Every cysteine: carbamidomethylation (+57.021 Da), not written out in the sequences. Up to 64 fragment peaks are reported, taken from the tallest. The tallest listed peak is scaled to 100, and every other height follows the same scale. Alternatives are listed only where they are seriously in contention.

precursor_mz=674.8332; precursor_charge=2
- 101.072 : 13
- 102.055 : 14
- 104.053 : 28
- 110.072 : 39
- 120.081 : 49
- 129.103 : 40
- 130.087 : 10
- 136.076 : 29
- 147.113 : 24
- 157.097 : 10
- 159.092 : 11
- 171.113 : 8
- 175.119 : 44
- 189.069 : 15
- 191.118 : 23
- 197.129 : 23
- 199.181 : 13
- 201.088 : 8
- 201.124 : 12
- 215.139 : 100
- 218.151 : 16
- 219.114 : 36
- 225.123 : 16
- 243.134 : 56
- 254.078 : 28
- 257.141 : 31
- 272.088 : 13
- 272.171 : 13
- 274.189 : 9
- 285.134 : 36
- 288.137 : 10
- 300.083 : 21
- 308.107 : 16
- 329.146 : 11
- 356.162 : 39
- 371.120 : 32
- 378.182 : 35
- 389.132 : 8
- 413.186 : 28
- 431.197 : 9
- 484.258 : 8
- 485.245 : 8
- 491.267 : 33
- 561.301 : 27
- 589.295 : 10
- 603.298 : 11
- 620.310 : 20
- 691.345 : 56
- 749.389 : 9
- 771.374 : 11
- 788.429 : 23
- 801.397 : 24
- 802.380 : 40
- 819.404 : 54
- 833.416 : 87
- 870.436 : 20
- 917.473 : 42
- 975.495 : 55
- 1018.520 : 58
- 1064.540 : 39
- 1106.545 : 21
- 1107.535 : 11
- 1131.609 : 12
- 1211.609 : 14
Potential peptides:
  ELMGVQAELCAK, probability 99%
Modifications: only the fixed ones
Explained intensity: 48%
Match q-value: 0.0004
Organism: Sordaria macrospora
Observed mass: 1347.652 Da
Stretches of unproven order: E1-L2
Peaks accounted for:
- 101.072 : 13 <immonium Q>
- 102.055 : 14 <a1>
- 104.053 : 28 <immonium M>
- 110.072 : 39 <?>
- 120.081 : 49 <?>
- 129.103 : 40 <y1-H2O>
- 130.087 : 10 <y1-NH3>
- 136.076 : 29 <?>
- 147.113 : 24 <y1>
- 157.097 : 10 <internal-GV>
- 159.092 : 11 <?>
- 171.113 : 8 <?>
- 175.119 : 44 <?>
- 189.069 : 15 <internal-MG>
- 191.118 : 23 <?>
- 197.129 : 23 <?>
- 199.181 : 13 <?>
- 201.088 : 8 <internal-AE>
- 201.124 : 12 <y2-NH3>
- 215.139 : 100 <a2>
- 218.151 : 16 <y2>
- 219.114 : 36 <?>
- 225.123 : 16 <b2-H2O>
- 243.134 : 56 <b2>
- 254.078 : 28 <?>
- 257.141 : 31 <?>
- 272.088 : 13 <?>
- 272.171 : 13 <?>
- 274.189 : 9 <?>
- 285.134 : 36 <?>
- 288.137 : 10 <internal-MGV>
- 300.083 : 21 <?>
- 308.107 : 16 <?>
- 329.146 : 11 <internal-QAE>
- 356.162 : 39 <b3-H2O>
- 371.120 : 32 <?>
- 378.182 : 35 <y3>
- 389.132 : 8 <?>
- 413.186 : 28 <b4-H2O>
- 431.197 : 9 <b4>
- 484.258 : 8 <?>
- 485.245 : 8 <?>
- 491.267 : 33 <y4>
- 561.301 : 27 <?>
- 589.295 : 10 <?>
- 603.298 : 11 <?>
- 620.310 : 20 <y5>
- 691.345 : 56 <y6>
- 749.389 : 9 <?>
- 771.374 : 11 <?>
- 788.429 : 23 <?>
- 801.397 : 24 <y7-H2O>
- 802.380 : 40 <y7-NH3>
- 819.404 : 54 <y7>
- 833.416 : 87 <?>
- 870.436 : 20 <?>
- 917.473 : 42 <?>
- 975.495 : 55 <y9>
- 1018.520 : 58 <?>
- 1064.540 : 39 <?>
- 1106.545 : 21 <y10>
- 1107.535 : 11 <?>
- 1131.609 : 12 <?>
- 1211.609 : 14 <?>

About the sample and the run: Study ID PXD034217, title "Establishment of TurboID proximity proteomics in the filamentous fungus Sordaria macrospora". This sample is of Sordaria macrospora origin. Recorded for this sample: material: mycelium; medium: Sordaria Westergaard's medium with 50 nM biotin and 40 mg/L arginine; time: 4 days growth; treatment: biotin boost 10 µM, 30 min; extract: biotin affinity purification (Strep-Tactin). The peptides come from proteins digested with trypsin. The measurements were made on Q Exactive HF. These are deconvoluted peaks, so an ion of higher charge, the precursor included, can appear at its 1+ m/z.